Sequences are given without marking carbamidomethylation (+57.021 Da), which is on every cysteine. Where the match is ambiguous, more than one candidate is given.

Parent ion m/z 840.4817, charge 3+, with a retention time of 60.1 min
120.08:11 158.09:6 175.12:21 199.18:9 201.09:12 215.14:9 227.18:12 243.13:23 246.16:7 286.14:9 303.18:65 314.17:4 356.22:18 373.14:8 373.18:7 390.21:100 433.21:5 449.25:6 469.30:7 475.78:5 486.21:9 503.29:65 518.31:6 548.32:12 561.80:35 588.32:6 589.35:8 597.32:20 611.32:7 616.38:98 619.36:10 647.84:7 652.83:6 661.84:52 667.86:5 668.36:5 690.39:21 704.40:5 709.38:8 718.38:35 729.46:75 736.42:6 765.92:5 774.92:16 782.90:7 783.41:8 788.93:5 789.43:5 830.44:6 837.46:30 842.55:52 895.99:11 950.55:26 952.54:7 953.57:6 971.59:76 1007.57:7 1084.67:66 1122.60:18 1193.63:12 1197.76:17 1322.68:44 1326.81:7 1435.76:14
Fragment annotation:
ion	m/z
F immonium	120.08
y1-NH3	158.09
y1	175.12
int II-CO	199.18
int AE	201.09
int EI-CO	215.14
int II	227.18
int EI	243.13
y2	246.16
int LGD	286.14
y3	303.18
int AEI	314.17
int EII	356.22
int GDAE	373.14
y4-NH3	373.18
y4	390.21
int FLGD	433.21
b4	449.25
int IIEL	469.30
b9++	475.78
y5	503.29
int PLHVA	518.31
b5	548.32
b11++	561.80
b12-H2O++	588.32
int PLHVAA	589.35
b12++	597.32
y6	616.38
b6	619.36
b13-H2O++	652.83
b13++	661.84
b7	690.39
b14-H2O++	709.38
b14++	718.38
y7	729.46
b15-H2O++	765.92
b15++	774.92
b16-H2O++	830.44
b8	837.46
y8	842.55
b17++	895.99
b9	950.55
b18++	952.54
y9	971.59
b10	1007.57
y10	1084.67
b11	1122.60
b12	1193.63
y11	1197.76
b13	1322.68
y12	1326.81
b14	1435.76
Interpretation: TPLHVAAFLGDAEIIELLILSGAR
Reliability: 0.99
Modified residues: none; Molecular formula: C116H191N29O33; Precursor error: +2.9 ppm; Intensity explained: 94%; Cleavages seen: 20 of 23

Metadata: This sample is of Homo sapiens origin. Protein digestion was performed with trypsin. Ions fragmented via HCD.